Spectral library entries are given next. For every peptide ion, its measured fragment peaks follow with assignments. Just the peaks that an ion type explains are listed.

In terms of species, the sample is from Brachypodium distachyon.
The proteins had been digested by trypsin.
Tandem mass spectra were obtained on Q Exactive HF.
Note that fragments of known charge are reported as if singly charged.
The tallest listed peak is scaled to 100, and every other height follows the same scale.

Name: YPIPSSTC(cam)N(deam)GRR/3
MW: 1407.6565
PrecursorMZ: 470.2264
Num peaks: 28
112.088 3 imm R-NH3
136.076 47 imm Y
157.098 3 int. PS-CO
158.093 2 y1-NH3+
175.119 22 y1+
183.149 34 int. PI-CO
185.092 3 int. PS
189.088 2 int. ST
194.625 5 y3++
211.144 10 int. PI
233.128 19 a2+
254.113 3 int. PSS-H2O
261.124 26 b2+
272.124 2 int. PSS
371.215 2 y3-NH3+
374.208 3 b3+
388.242 15 y3+
426.191 2 y7++
485.255 8 y4-H2O+
503.266 2 y4+
533.200 2 int. PSSTC(cam)
648.231 6 int. PSSTC(cam)N(deam)
834.351 1 y7-NH3+
921.384 2 y8-NH3+
1017.450 17 y9-H2O+
1035.464 100 y9+
1148.544 8 y10+
1245.600 4 y11+
How sure: high